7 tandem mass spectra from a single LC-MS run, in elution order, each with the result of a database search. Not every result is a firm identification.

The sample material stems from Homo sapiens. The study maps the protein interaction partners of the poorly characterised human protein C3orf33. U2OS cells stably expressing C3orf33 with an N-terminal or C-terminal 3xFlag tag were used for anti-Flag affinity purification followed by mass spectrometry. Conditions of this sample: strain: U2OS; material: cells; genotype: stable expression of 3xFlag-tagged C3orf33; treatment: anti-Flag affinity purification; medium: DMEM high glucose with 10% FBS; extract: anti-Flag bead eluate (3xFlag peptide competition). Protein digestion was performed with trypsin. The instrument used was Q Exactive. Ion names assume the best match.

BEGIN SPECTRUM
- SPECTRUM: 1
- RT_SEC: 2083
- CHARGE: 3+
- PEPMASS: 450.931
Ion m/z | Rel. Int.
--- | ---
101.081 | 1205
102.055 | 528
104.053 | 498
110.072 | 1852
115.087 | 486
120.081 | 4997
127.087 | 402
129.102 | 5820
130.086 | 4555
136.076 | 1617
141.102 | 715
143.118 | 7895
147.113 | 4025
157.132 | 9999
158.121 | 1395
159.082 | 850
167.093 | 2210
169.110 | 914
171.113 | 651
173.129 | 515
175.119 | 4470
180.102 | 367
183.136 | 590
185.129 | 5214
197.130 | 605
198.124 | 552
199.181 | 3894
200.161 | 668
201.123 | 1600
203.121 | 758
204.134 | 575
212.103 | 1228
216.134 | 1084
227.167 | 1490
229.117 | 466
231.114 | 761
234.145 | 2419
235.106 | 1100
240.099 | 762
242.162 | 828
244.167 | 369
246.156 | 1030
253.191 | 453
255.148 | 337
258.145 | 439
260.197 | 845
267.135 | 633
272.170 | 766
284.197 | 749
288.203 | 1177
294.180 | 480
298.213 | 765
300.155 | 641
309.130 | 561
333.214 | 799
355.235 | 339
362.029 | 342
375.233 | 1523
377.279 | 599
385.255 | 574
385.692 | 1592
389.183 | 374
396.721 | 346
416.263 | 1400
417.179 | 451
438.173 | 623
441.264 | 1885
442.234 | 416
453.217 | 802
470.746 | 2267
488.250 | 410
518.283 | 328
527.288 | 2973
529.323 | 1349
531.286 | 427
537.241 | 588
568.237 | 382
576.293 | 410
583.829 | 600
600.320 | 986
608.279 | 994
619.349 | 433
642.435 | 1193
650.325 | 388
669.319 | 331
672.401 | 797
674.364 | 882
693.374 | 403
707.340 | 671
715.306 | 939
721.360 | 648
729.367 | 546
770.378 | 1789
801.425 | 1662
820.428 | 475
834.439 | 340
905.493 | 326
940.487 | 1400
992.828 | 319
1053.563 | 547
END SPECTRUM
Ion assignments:
* 147.113 = y1 +K
* 234.145 = y2 +S
* 333.214 = y3 +V
* 576.293 = y5 +NE
* 770.378 = y6 +H(cam)
* 385.692 = y6++
* 442.234 = y7++ +I
* 940.487 = y8 +G
* 470.746 = y8++
* 1053.563 = y9 +L
* 527.288 = y9++
* 583.829 = y10++ +I
* 619.349 = y11++ +A
* 185.129 = b2 +LA
* 298.213 = b3 +I
* 129.102 = y1-H2O
* 130.086 = y1-NH3
* 216.134 = y2-H2O
* 518.283 = y9-H2O++
* 157.132 = a2
* 284.197 = ILG internal
* 355.235 = AILG internal
* 438.173 = H(cam)NE internal
* 537.241 = H(cam)NEV internal
* 102.055 = immonium E
* 110.072 = immonium H
First choice: LAILGIH(cam)NEVSK
Probability: 75%
Close rivals: something else (prob. 25%)

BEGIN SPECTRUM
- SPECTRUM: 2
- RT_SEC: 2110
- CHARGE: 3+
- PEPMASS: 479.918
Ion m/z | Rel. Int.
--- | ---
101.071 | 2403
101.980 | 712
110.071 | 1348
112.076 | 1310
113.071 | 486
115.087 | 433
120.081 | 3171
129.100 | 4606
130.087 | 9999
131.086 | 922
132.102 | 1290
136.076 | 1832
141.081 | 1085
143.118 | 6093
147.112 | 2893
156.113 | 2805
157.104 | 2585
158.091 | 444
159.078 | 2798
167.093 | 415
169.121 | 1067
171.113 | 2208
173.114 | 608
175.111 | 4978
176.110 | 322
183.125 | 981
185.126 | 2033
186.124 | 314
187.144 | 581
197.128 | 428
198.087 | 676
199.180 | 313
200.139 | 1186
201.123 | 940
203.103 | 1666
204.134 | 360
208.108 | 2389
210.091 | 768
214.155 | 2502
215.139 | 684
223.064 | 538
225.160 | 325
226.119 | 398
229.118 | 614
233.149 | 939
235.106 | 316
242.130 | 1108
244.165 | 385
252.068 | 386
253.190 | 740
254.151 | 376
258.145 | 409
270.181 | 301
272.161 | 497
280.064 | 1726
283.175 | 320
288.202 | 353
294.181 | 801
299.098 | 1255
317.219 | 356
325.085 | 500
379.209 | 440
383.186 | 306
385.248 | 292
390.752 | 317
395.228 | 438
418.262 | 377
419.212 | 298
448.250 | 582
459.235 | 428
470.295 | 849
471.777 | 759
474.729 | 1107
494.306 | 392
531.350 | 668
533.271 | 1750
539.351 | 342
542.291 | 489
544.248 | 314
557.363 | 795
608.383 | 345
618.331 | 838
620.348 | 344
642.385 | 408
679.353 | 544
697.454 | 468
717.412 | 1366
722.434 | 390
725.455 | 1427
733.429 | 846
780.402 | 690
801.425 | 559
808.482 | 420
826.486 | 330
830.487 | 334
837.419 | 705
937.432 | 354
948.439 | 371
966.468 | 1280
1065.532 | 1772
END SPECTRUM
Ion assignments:
* 147.112 = y1 +K
* 294.181 = y2 +F
* 395.228 = y3 +T
* 542.291 = y4 +F
* 679.353 = y5 +H
* 780.402 = y6 +T
* 966.468 = y7 +E(cam)
* 1065.532 = y8 +V
* 533.271 = y8++
* 618.331 = y10++ +GI
* 203.103 = b2 +TT
* 130.087 = y1-NH3
* 474.729 = y7-H2O++
* 175.111 = a2
* 254.151 = TGI-H2O internal
* 270.181 = GIV internal
* 272.161 = TGI internal
* 110.071 = immonium H
* 120.081 = immonium F
First choice: TTGIVE(cam)THFTFK
Probability: 55%
Close rivals: TTGIVETH(cam)FTFK (prob. 15%); something else (prob. 30%)
These differ only in where the modification sits.

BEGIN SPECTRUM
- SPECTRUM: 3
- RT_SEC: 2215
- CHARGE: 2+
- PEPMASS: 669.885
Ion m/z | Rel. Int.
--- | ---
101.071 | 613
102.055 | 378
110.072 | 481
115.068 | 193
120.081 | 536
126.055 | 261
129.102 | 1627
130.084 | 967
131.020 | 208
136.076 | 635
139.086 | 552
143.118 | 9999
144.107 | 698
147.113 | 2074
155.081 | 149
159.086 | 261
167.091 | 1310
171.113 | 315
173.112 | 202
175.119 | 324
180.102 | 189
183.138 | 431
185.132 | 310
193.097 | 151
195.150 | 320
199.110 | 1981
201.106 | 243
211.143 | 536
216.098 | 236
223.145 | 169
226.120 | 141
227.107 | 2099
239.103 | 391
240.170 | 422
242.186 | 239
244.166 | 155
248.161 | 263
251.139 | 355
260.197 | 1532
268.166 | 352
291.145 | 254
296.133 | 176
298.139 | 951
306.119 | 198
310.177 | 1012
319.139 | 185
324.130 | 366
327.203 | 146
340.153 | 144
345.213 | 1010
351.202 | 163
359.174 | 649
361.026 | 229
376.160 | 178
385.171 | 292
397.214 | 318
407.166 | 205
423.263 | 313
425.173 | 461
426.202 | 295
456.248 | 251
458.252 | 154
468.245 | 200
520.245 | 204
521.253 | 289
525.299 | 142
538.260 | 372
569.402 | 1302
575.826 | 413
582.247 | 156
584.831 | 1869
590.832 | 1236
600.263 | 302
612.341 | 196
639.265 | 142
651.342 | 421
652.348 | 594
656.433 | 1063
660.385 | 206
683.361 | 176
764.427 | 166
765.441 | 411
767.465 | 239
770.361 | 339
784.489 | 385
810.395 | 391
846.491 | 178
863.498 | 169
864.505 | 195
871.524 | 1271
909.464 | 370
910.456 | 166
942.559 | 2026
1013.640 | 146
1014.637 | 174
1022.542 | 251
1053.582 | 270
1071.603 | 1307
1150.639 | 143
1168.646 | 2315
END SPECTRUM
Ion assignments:
* 147.113 = y1 +K
* 260.197 = y2 +L
* 569.402 = y5 +PLV
* 656.433 = y6 +S
* 784.489 = y7 +Q
* 871.524 = y8 +S
* 942.559 = y9 +A
* 1071.603 = y10 +E
* 1168.646 = y11 +P
* 584.831 = y11++
* 171.113 = b1 +(cam)-L
* 268.166 = b2 +P
* 468.245 = b4 +EA
* 770.361 = b7 +SQS
* 129.102 = y1-H2O
* 130.084 = y1-NH3
* 242.186 = y2-H2O
* 767.465 = y7-NH3
* 1150.639 = y11-H2O
* 575.826 = y11-H2O++
* 143.118 = a1
* 240.170 = a2
* 211.143 = PL internal
* 216.098 = SQ internal
* 298.139 = PEA internal
* 385.171 = PEAS internal
* 600.263 = PEASQS internal
* 101.071 = immonium Q
* 102.055 = immonium E
First choice: (cam)-LPEASQSPLVLK
Probability: 85%
Close rivals: something else (prob. 15%)
Chemical formula: C60H103N15O19 | From protein: Metastasis-associated protein MTA1 (MTA1, Q13330) | Location: 516-527 | Order taken from the database: P8-V10

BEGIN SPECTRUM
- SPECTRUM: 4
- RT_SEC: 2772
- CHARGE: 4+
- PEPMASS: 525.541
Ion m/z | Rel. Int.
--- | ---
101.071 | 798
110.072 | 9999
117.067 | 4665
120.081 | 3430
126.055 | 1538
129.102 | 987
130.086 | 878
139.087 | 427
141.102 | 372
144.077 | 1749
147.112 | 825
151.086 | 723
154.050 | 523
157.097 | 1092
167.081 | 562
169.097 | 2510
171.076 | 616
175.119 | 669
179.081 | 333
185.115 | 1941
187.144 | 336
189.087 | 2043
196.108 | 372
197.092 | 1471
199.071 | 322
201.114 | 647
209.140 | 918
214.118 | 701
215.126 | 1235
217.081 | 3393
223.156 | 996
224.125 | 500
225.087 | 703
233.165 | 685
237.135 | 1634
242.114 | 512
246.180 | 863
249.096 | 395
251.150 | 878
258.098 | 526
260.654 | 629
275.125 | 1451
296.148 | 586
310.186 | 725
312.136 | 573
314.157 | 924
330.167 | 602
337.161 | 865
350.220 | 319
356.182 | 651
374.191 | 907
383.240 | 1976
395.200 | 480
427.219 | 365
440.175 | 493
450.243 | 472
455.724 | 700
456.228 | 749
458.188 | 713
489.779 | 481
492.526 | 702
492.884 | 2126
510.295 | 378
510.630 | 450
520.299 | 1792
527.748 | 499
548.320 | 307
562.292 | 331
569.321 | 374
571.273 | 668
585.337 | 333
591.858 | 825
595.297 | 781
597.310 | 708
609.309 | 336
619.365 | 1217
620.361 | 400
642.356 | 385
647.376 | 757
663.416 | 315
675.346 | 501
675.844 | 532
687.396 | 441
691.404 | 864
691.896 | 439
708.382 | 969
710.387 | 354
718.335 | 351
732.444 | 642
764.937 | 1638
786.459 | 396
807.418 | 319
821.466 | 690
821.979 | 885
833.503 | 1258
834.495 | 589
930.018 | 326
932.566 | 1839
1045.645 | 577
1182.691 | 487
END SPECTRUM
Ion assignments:
* 147.112 = y1 +K
* 246.180 = y2 +V
* 383.240 = y3 +H
* 520.299 = y4 +H
* 260.654 = y4++
* 619.365 = y5 +V
* 310.186 = y5++
* 732.444 = y6 +I
* 833.503 = y7 +T
* 932.566 = y8 +V
* 1045.645 = y9 +I
* 1182.691 = y10 +H
* 591.858 = y10++
* 691.404 = y12++ +AQ
* 764.937 = y13++ +F
* 510.295 = y13+++
* 242.114 = b2 +(cam)-SP
* 458.188 = b4 +SE
* 571.273 = b5 +L
* 718.335 = b6 +F
* 527.748 = b9++ +AQH
* 129.102 = y1-H2O
* 130.086 = y1-NH3
* 647.376 = y11-NH3++
* 440.175 = b4-H2O
* 675.346 = b12-H2O++
* 675.844 = b12-NH3++
* 117.067 = a1
* 214.118 = a2
* 189.087 = SE-CO internal
* 199.071 = SE-H2O internal
* 209.140 = VH-CO internal
* 217.081 = SE internal
* 223.156 = HI-CO internal
* 237.135 = VH internal
* 251.150 = HI internal
* 275.125 = HH internal
* 330.167 = SEL internal
* 337.161 = AQH internal
* 374.191 = VHH internal
* 427.219 = PSEL internal
* 450.243 = AQHI internal
* 101.071 = immonium Q
* 110.072 = immonium H
* 120.081 = immonium F
* 510.630 = y13+++ isotope
First choice: (cam)-SPSELFAQHIVTIVHHVK
Probability: 65%
Close rivals: something else (prob. 35%)

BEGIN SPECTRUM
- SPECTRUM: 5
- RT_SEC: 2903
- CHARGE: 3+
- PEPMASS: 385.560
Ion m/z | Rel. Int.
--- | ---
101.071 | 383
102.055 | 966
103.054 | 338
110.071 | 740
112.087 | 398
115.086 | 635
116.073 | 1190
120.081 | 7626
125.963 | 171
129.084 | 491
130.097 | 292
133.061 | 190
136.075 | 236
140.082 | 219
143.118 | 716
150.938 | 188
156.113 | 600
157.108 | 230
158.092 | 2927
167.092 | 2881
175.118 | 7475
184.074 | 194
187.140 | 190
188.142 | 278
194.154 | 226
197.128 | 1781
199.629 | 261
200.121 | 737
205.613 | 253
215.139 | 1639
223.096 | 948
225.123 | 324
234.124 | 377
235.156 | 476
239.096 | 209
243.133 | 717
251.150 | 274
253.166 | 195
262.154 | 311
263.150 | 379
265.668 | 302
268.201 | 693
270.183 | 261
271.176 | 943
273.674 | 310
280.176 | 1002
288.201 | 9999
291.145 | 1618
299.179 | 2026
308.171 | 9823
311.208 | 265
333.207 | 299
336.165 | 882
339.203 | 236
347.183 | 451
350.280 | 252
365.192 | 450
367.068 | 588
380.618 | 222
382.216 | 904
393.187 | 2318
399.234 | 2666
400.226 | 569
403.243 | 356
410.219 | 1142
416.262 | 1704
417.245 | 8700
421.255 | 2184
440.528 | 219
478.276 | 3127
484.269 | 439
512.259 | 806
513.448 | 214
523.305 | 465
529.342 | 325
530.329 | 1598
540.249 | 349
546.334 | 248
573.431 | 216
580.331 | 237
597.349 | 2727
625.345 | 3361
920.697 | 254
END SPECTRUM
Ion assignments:
* 175.118 = y1 +R
* 288.201 = y2 +I
* 417.245 = y3 +E
* 530.329 = y4 +I
* 265.668 = y4++
* 339.203 = y5++ +F
* 308.171 = b2 +LH(cam)
* 421.255 = b3 +L
* 478.276 = b4 +G
* 625.345 = b5 +F
* 157.108 = y1-H2O
* 158.092 = y1-NH3
* 271.176 = y2-NH3
* 399.234 = y3-H2O
* 200.121 = y3-H2O++
* 403.243 = b3-H2O
* 280.176 = a2
* 597.349 = a5
* 215.139 = IE-CO internal
* 225.123 = IE-H2O internal
* 243.133 = IE internal
* 365.192 = H(cam)LG internal
* 512.259 = H(cam)LGF internal
* 102.055 = immonium E
* 110.071 = immonium H
* 112.087 = immonium R-NH3
* 120.081 = immonium F
First choice: LH(cam)LGFIEIR
Probability: 45%
Close rivals: (cam)-LHLGFIEIR (prob. 25%); something else (prob. 30%)
These differ only in where the modification sits.

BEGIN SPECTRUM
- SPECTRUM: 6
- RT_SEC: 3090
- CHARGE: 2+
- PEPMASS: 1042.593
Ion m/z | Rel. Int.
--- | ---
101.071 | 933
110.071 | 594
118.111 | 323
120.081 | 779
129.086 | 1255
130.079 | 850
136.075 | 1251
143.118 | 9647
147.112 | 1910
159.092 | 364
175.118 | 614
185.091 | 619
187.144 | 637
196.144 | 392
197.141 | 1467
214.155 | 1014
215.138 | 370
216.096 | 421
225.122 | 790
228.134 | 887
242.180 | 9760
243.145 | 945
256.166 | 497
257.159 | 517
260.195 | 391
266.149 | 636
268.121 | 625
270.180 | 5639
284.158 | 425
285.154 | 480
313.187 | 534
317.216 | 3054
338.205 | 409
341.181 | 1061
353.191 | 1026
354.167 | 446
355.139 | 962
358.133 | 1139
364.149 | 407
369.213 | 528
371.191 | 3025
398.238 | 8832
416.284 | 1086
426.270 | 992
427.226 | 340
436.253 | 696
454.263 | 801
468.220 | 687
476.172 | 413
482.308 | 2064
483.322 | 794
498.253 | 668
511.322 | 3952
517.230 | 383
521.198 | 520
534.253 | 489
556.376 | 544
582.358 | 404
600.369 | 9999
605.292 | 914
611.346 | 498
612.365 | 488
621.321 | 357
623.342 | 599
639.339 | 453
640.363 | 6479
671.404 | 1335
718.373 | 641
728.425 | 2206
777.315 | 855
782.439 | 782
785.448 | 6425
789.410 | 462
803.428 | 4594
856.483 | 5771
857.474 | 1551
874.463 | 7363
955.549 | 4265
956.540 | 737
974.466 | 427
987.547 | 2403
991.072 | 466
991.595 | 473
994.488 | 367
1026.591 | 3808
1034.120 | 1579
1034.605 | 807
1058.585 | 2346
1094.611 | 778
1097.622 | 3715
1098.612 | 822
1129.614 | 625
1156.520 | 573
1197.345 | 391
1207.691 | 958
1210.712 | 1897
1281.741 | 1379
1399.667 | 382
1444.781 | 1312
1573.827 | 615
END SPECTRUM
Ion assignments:
* 147.112 = y1 +K
* 260.195 = y2 +I
* 317.216 = y3 +G
* 416.284 = y4 +V
* 600.369 = y6 +PS
* 671.404 = y7 +A
* 728.425 = y8 +G
* 785.448 = y9 +G
* 856.483 = y10 +A
* 955.549 = y11 +V
* 1026.591 = y12 +A
* 1097.622 = y13 +A
* 1210.712 = y14 +L
* 1281.741 = y15 +A
* 270.180 = b2 +(cam)-LV
* 398.238 = b3 +Q
* 511.322 = b4 +I
* 640.363 = b5 +E
* 803.428 = b6 +Y
* 874.463 = b7 +A
* 987.547 = b8 +L
* 1058.585 = b9 +A
* 1129.614 = b10 +A
* 582.358 = y6-H2O
* 623.342 = b5-NH3
* 143.118 = a1
* 612.365 = a5
* 185.091 = PS internal
* 228.134 = VQ internal
* 256.166 = ALA internal
* 266.149 = PSV-H2O internal
* 284.158 = PSV internal
* 285.154 = VAGG internal
* 313.187 = AAVA internal
* 341.181 = PSVG internal
* 364.149 = EYA internal
* 371.191 = QIE internal
* 454.263 = PSVGI internal
* 534.253 = QIEY internal
* 101.071 = immonium Q
* 136.075 = immonium Y
First choice: (cam)-LVQIEYALAAVAGGAPSVGIK
Probability: 75%
Close rivals: something else (prob. 25%)

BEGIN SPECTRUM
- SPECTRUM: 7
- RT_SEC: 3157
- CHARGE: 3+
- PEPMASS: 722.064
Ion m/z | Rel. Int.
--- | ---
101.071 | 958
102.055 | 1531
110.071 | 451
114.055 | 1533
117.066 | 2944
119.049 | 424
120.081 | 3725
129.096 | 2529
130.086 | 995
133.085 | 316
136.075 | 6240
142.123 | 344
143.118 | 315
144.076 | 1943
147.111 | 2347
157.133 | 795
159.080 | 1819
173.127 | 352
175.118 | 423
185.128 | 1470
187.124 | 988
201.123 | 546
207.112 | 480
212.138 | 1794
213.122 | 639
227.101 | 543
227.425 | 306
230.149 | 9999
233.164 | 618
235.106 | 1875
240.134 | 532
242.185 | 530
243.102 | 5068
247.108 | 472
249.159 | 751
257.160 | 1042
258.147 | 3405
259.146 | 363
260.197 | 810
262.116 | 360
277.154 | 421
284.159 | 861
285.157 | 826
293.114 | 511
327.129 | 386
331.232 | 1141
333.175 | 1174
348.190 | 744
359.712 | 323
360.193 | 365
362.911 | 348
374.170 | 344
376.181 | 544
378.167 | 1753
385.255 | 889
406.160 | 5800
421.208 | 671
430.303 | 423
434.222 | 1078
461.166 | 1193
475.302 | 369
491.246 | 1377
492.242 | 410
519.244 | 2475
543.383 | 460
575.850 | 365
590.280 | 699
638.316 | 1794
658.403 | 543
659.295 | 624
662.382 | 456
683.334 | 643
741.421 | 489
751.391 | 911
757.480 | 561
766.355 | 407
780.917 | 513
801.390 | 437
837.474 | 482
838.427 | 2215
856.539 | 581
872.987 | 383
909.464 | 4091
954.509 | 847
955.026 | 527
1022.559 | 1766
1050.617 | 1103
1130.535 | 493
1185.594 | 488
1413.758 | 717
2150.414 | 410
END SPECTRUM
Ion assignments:
* 147.111 = y1 +K
* 260.197 = y2 +L
* 331.232 = y3 +A
* 430.303 = y4 +V
* 543.383 = y5 +I
* 658.403 = y6 +D
* 757.480 = y7 +V
* 856.539 = y8 +V
* 1050.617 = y10 +GH
* 258.147 = b2 +(cam)-SL
* 421.208 = b3 +Y
* 492.242 = b4 +A
* 130.086 = y1-NH3
* 242.185 = y2-H2O
* 240.134 = b2-H2O
* 117.066 = a1
* 230.149 = a2
* 348.190 = LYA internal
* 101.071 = immonium Q
* 110.071 = immonium H
* 120.081 = immonium F
* 136.075 = immonium Y
First choice: (cam)-SLYALFSQFGHVVDIVALK
Probability: 75%
Close rivals: something else (prob. 25%)